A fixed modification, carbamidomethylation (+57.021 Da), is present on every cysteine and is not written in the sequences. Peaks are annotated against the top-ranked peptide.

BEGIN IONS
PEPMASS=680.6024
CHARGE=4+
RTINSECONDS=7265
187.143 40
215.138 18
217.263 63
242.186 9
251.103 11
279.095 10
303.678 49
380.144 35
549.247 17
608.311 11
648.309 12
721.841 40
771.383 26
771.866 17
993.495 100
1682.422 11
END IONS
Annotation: 549.247 [y4], 648.309 [y10++], 721.841 [y11++ +F], 771.383 [y12++ +V], 993.495 [y16++], 215.138 [b2 +IT], 187.143 [a2], 242.186 [LK internal], 251.103 [DY-CO internal], 279.095 [DY internal], 380.144 [TDY internal]
Putative peptide: ITDYLKPSLFVFTNIFRDQMDR
Confidence: very likely, 90%
Modified residues: none; Chemical formula: C125H191N31O35S; Monoisotopic mass: 2718.3840 Da; Precursor error: -1.3 ppm; Share of listed intensity explained: 68%; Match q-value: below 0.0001; Measured neutral mass: 2718.380 Da

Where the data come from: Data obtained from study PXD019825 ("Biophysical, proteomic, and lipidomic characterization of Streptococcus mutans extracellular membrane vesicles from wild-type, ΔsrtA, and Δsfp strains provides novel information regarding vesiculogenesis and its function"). The sample was prepared from Streptococcus mutans serotype C. Recorded for this sample: material: cytoplasmic membrane; medium: Terleckyj defined medium; genotype: wild type. Cleavage enzyme: trypsin. Mass spectrometer: Q Exactive HF.